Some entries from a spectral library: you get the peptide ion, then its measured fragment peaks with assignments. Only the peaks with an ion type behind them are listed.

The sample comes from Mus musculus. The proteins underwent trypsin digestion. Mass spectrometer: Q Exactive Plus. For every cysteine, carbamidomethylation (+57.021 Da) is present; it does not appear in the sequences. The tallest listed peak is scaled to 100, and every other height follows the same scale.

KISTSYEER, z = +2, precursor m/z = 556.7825
84.0447 8 E-H2O immonium
84.0813 89 K-NH3 immonium
86.0969 13 L/I immonium
101.1076 9 a(1)
102.0553 6 E immonium
112.0873 2 R-NH3 immonium
136.0756 4 Y immonium
175.1189 15 y(1)
214.1911 5 a(2)
224.1753 5 b(2)-H2O
225.1590 4 b(2)-NH3
242.1866 6 b(2)
287.1354 2 y(2)-NH3
304.1620 12 y(2)
433.1991 1 y(3)
596.2671 3 y(4)
683.2928 9 y(5)
784.3430 12 y(6)
853.3589 5 y(7)-H2O
854.3484 2 y(7)-NH3
871.3767 100 y(7)
984.4602 30 y(8)
Estimated confidence: 99%

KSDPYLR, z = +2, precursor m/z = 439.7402
70.0657 29 P immonium
84.0812 100 K-NH3 immonium
86.0968 73 L/I immonium
101.1072 5 a(1)
136.0754 8 Y immonium
175.1187 23 y(1)
199.1067 5 b(2)-NH3
331.1604 8 b(3)
548.3178 67 y(4)
663.3439 8 y(5)
750.3748 18 y(6)
Estimated confidence: 95%